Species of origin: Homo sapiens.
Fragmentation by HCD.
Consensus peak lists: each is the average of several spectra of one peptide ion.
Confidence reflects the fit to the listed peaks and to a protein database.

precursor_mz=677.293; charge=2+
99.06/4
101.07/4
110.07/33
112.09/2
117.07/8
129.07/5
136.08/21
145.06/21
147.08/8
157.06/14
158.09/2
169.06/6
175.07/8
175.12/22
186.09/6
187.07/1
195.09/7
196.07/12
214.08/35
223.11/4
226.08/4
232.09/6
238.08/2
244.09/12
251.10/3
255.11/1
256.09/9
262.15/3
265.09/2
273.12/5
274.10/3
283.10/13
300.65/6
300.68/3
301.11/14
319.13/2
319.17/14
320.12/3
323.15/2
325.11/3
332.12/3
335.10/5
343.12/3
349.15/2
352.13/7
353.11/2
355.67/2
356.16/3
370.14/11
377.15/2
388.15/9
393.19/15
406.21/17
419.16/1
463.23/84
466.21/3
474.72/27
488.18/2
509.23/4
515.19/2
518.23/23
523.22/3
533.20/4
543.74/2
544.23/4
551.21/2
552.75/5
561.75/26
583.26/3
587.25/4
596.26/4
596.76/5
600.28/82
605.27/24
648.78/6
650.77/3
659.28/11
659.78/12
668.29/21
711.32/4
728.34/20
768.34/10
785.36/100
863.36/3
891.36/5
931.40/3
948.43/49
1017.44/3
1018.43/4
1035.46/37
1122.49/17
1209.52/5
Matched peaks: y1 175.12, y2 262.15, y3 319.17, y4 406.21, y5 463.23, y6 600.28, y7 728.34, y8 785.36, y8^2 393.19, y9 948.43, y9^2 474.72, y10 1035.46, y10^2 518.23, y11 1122.49, y11^2 561.75, y12 1209.52, y12^2 605.27, y13^2 648.78, b2 145.06, b3 232.09, b9 891.36, y1-17 158.09, y6-17 583.26, y7-17 711.32, y7-18^2 355.67, y7-17^2 356.16, y8-17 768.34, y9-17 931.40, y9-17^2 466.21, y10-17 1018.43, y10-18^2 509.23, y11-18^2 552.75, y12-18^2 596.26, y12-17^2 596.76, b3-18 214.08, b4-18 301.11, b5-18 388.15, b6-18 551.21, a2 117.07, a9 863.36, prec-18^2 668.29, SS-28 internal 147.08, SS-18 internal 157.06, SS internal 175.07, GQ internal 186.09, HG internal 195.09, SY-28 internal 223.11, SY internal 251.10, GQH internal 323.15, YGQ internal 349.15, imm Q 101.07, imm H 110.07, imm R-17 112.09, imm Y 136.08
Possible sequences:
1. GSSSSYGQHGSGSR (99%)
Modifications: none; Formula: C52H80N20O23; Calculated monoisotopic mass: 1352.5705 Da; Matched intensity: 83%; Protein: Hornerin (HRNR, Q86YZ3); Stretches of unproven order: none